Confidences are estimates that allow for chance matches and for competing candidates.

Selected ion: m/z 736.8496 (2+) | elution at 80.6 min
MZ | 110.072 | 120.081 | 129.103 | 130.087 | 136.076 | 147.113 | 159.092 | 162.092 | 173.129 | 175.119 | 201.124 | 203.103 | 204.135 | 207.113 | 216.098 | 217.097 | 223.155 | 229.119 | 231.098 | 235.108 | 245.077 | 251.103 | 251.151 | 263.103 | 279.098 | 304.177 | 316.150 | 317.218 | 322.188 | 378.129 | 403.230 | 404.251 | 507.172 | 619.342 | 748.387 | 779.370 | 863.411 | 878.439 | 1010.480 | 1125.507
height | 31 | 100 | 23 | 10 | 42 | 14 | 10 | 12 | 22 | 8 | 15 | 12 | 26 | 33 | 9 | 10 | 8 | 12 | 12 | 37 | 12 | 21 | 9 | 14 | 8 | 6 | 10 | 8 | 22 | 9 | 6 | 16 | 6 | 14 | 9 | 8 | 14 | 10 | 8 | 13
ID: FSIDFDESQSIGK [very strong]
Mods: none
Matched intensity: 66%
Bonds covered: 10 of 12
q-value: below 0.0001
Taxon: Staphylococcus aureus
Stretches of unproven order: F1-S2, S8-Q9
Labelled peaks: 120.08 imm. F | 129.10 y1-H2O | 130.09 y1-NH3 | 147.11 y1 | 173.13 int SI-CO | 201.12 int SI | 204.14 y2 | 207.11 a2 | 216.10 int SQ | 217.10 b2-H2O | 229.12 int ID | 235.11 b2 | 245.08 int DE | 263.10 int DF | 316.15 int SID | 317.22 y3 | 378.13 int DFD | 404.25 y4 | 507.17 int DFDE | 619.34 y6 | 748.39 y7 | 863.41 y8 | 1010.48 y9 | 1125.51 y10

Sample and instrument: The sample comes from Staphylococcus aureus. The protease used was trypsin. Data acquired on Q Exactive HF.